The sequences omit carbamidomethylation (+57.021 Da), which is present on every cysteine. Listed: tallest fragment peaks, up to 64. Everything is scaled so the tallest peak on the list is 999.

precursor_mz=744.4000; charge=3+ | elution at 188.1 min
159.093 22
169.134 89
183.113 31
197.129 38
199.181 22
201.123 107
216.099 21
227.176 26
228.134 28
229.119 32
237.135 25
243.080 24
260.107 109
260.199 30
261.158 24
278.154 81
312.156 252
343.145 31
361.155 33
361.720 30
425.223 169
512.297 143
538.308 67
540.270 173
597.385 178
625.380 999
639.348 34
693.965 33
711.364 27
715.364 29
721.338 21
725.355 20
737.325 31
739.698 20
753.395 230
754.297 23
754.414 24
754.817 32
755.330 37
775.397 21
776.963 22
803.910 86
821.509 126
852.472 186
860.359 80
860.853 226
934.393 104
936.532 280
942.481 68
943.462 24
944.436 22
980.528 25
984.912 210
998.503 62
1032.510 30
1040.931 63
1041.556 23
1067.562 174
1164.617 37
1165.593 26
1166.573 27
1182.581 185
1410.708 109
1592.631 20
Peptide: NRGIAIPVDLDSQVNTLFMK, confident, 99%
Formula: C98H163N27O30S
Precursor error: +0.1 ppm
Share of listed intensity explained: 70%
What each peak is: int(PV-CO) = 169.134, int(PV) = 197.129, int(DL-CO) = 201.123, int(SQ) = 216.099, int(QV) = 228.134, int(DL) = 229.119, int(LF) = 261.158, y2 = 278.154, int(PVD) = 312.156, b7(2+) = 361.720, y3 = 425.223, b5 = 512.297, y4 = 538.308, int(PVDLD) = 540.270, a6 = 597.385, b6 = 625.380, y5 = 639.348, y6 = 753.395, y14(2+) = 803.910, b8 = 821.509, y7 = 852.472, b9 = 936.532, y8 = 980.528, y9 = 1067.562, b11 = 1164.617, y10 = 1182.581, y12 = 1410.708

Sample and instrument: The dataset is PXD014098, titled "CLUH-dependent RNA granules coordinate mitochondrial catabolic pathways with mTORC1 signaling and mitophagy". The sample originates from Mus musculus. For digestion, trypsin was used. Acquired on Q Exactive with HCD.